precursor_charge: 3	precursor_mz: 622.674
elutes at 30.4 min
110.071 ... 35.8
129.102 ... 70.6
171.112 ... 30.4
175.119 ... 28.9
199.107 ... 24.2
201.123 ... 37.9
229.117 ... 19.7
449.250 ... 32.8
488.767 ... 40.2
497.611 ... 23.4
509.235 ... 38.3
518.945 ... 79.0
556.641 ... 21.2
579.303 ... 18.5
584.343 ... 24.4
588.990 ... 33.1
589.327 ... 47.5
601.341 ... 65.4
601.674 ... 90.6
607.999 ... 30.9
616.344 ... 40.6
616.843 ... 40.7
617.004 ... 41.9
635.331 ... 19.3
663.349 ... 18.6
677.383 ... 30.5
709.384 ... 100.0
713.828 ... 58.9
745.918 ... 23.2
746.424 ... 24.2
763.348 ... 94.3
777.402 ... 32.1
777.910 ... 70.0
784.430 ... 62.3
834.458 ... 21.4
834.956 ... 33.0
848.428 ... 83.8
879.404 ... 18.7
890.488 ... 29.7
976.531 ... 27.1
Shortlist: {"TPLHWAAIKGQM[Oxidation]EVIR": "secure"}
Modifications: oxidation on M12; Formula: C84H136N24O22S; Monoisotopic mass: 1864.9982 Da; Explained intensity: 76%; Backbone bonds with an ion: 10 of 15; Observed mass: 1865.000 Da
Peaks accounted for:
- 175.12: y1
- 663.35: y5
- 848.43: y7
- 976.53: y8
- 488.77: y8^2+
- 616.34: y11^2+
- 709.38: y12^2+
- 777.91: y13^2+
- 518.95: y13^3+
- 834.46: y14^2+
- 556.64: y14^3+
- 588.99: y15^3+
- 199.11: b2
- 449.25: b4
- 635.33: b5
- 777.40: b7
- 890.49: b8
- 784.43: y7-CH4SO
- 584.34: y11-CH4SO^2+
- 677.38: y12-CH4SO^2+
- 745.92: y13-CH4SO^2+
- 171.11: a2
- 601.34: prec-CH4SO^3+
- 201.12: int EV-CO
- 229.12: int EV
- 110.07: imm(H)
- 589.33: y15^3+ isotope
- 601.67: prec-CH4SO^3+ isotope
- 616.84: y11^2+ isotope
- 746.42: y13-CH4SO^2+ isotope
- 834.96: y14^2+ isotope

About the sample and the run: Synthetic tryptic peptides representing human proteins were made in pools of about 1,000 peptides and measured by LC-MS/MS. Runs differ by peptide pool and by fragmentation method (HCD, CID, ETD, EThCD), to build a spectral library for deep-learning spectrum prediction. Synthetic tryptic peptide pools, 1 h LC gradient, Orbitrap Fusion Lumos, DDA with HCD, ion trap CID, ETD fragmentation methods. Fragmentation mode: HCD. Sample: chemically synthesised peptides.